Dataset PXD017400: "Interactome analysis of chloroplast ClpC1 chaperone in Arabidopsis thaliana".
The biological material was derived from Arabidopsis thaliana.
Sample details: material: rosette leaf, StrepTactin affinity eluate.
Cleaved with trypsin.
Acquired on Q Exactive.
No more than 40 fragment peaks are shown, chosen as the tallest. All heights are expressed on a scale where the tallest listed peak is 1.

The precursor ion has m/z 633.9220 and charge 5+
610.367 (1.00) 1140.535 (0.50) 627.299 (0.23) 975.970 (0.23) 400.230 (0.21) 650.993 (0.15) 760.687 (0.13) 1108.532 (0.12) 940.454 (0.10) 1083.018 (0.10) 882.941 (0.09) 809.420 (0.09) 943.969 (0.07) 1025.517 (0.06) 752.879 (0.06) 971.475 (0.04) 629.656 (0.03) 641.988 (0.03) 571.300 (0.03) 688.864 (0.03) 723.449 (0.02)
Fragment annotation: 400.230 = y3 | 610.367 = y5 | 723.449 = y6 | 571.300 = b5 | 971.475 = b8 | 752.879 = b12++ | 809.420 = b13++ | 882.941 = b14++ | 940.454 = b15++ | 627.299 = b15+++ | 975.970 = b16++ | 650.993 = b16+++ | 1025.517 = b17++ | 1083.018 = b18++ | 1140.535 = b19++ | 760.687 = b19+++
Proposed sequence: RGDNKWVDKIYELM(ox)DAVDDYIPIPQR
ID confidence: 0.99
Lower-ranked matches: none
Calculated mass: 3164.5601 Da
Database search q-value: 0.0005